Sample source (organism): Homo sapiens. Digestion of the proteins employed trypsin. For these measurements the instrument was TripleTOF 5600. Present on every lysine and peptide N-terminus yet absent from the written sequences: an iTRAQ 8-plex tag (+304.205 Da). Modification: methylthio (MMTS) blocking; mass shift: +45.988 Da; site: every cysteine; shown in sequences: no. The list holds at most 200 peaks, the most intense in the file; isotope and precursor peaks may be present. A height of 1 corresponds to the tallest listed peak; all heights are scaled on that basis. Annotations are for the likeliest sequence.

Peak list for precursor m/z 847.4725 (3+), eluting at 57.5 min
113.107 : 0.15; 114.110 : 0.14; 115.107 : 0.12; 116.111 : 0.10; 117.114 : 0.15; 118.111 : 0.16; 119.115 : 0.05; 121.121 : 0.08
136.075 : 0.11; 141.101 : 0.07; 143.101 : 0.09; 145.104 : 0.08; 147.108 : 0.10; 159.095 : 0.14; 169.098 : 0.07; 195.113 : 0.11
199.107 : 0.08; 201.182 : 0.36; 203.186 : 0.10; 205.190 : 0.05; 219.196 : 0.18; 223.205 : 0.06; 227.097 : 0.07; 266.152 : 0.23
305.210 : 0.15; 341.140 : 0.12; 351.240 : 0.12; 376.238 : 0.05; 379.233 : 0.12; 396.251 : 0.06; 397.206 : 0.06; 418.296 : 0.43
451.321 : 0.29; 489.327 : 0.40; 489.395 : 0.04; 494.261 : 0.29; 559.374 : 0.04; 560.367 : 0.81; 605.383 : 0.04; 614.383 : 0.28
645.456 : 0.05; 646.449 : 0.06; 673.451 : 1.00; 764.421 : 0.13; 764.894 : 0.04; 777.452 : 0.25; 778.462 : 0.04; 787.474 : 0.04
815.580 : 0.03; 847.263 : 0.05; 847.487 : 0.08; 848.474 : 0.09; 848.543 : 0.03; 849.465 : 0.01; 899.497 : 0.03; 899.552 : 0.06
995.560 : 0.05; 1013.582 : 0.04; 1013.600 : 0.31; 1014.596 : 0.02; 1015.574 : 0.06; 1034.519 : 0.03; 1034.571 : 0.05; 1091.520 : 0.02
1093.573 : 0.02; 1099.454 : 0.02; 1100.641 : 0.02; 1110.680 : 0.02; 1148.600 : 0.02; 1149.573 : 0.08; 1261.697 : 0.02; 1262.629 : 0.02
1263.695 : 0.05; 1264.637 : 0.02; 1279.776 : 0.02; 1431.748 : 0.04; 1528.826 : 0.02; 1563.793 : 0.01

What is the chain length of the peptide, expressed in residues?
Its length is 17 residues.

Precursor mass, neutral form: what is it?
2539.396 Da. Working: subtract the proton mass 1.00728 from the m/z, then multiply by 3.

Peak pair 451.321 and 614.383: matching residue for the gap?
The match is tyrosine (Y): gap 163.062, residue mass 163.063.

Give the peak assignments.
451.321 (y1 +K); 614.383 (y2 +Y); 777.452 (y3 +Y); 1034.571 (y5 +WA); 1149.573 (y6 +D); 764.421 (y10++); 418.296 (b1 +L); 489.327 (b2 +A); 560.367 (b3 +A); 673.451 (b4 +L); 899.552 (b6 +PE); 1013.600 (b7 +N); 1261.697 (b10-NH3); 141.101 (int PA-CO); 169.098 (int PA); 195.113 (int PP); 266.152 (int PPA); 379.233 (int PPAI); 397.206 (int PAID); 494.261 (int PPAID); 136.075 (imm Y); 159.095 (imm W); 113.107 (tag reporter); 114.110 (tag reporter); 115.107 (tag reporter); 116.111 (tag reporter); 117.114 (tag reporter); 118.111 (tag reporter); 119.115 (tag reporter); 121.121 (tag reporter); 778.462 (y3 iso1); 1014.596 (b7 iso1)

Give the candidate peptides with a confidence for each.
LAALPENPPAIDWAYYK
Chance of being right: 99%
Also possible: none close

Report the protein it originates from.
ATP synthase peripheral stalk subunit d, mitochondrial (ATP5PD, O75947), residues 42 to 58.